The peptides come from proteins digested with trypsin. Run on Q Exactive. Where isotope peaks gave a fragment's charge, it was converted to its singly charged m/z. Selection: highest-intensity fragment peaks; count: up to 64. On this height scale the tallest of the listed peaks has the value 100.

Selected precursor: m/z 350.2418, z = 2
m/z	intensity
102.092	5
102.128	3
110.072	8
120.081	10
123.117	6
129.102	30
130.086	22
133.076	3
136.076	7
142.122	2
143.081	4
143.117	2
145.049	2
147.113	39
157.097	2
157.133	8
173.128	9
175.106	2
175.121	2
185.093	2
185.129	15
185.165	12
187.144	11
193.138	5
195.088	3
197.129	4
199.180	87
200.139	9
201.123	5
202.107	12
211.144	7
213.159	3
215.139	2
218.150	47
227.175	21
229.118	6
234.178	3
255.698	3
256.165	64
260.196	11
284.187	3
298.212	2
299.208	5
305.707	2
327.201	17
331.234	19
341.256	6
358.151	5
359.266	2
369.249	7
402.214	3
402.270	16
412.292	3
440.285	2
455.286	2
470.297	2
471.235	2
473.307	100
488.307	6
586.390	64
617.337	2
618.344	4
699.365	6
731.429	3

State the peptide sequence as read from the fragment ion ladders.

The precursor ion (m/z 350.2418, charge 2+) has a neutral mass of 698.469 Da.

The y ions, taken from the C-terminus, build up from water plus a proton (19.018):
y1 147.113: +128.095 = K
y2 218.150: +71.037 = A
y3 331.234: +113.084 = L/I
y4 402.270: +71.036 = A
y5 473.307: +71.037 = A
y6 586.390: +113.083 = L/I
Final y -> MH+: 113.09 = L/I

With a proton (1.007) as the starting point, the b ladder from the N-terminus reads:
b2 227.175: +226.168 = tentatively L/I + L/I
b3 298.212: +71.037 = A
b4 369.249: +71.037 = A
(MH+ - H2O) less the final b ion: 312.22 = tentatively R + R

Peptide: ILAALAK | calculated mass: 698.469 Da. The ladders do not distinguish L from I.

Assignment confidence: very strong, 99%
Peak annotations:
147.113,y1
218.150,y2
331.234,y3
402.270,y4
473.307,y5
586.390,y6
227.175,b2
298.212,b3
369.249,b4
129.102,y1-H2O
130.086,y1-NH3
200.139,y2-H2O
201.123,y2-NH3
199.180,a2
341.256,a4
143.081,int(AA)
157.133,int(LA-CO)
185.129,int(LA)
256.165,int(LAA)
327.201,int(AALA)